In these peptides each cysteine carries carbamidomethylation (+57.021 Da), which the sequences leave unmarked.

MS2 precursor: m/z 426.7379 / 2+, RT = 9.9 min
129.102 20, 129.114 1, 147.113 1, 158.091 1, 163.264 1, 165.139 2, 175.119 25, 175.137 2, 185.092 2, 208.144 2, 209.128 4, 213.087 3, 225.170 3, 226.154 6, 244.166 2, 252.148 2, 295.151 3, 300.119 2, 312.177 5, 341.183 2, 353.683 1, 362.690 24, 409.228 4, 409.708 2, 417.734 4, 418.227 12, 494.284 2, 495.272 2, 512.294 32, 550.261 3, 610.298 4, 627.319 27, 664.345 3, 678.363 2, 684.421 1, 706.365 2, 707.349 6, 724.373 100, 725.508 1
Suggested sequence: KPDSIHR (low); KPDSLHR (low)
I/L variants: identical fragment masses.
Measured neutral mass: 851.461 Da
Identified fragments under the best match:
129.102 20 = n/a, 129.114 1 = R immonium, 147.113 1 = n/a, 158.091 1 = y1-NH3, 163.264 1 = n/a, 165.139 2 = n/a, 175.119 25 = y1, 175.137 2 = n/a, 185.092 2 = internal PD-CO, 208.144 2 = b2-H2O, 209.128 4 = b2-NH3, 213.087 3 = internal PD, 225.170 3 = n/a, 226.154 6 = b2, 244.166 2 = n/a, 252.148 2 = n/a, 295.151 3 = y2-NH3, 300.119 2 = internal PDS, 312.177 5 = y2, 341.183 2 = b3, 353.683 1 = y6-H2O²⁺, 362.690 24 = y6²⁺, 409.228 4 = n/a, 409.708 2 = n/a, 417.734 4 = p-H2O²⁺, 418.227 12 = p-NH3²⁺, 494.284 2 = y4-H2O, 495.272 2 = y4-NH3, 512.294 32 = y4, 550.261 3 = internal PDSIH, 610.298 4 = y5-NH3, 627.319 27 = y5, 664.345 3 = n/a, 678.363 2 = b6, 684.421 1 = n/a, 706.365 2 = y6-H2O, 707.349 6 = y6-NH3, 724.373 100 = y6, 725.508 1 = n/a

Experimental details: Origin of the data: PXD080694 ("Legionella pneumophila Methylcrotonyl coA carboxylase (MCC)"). Species listed for the study: Legionella pneumophila subsp. pneumophila and Legionella pneumophila subsp. pneumophila str. Philadelphia 1. Experimental condition: strain: Philadelphia 1 (ATCC 33152); extract: StrepXT affinity purification, SDS-PAGE gel band. The proteins had been digested by trypsin. The instrument in this experiment was Orbitrap Exploris 240.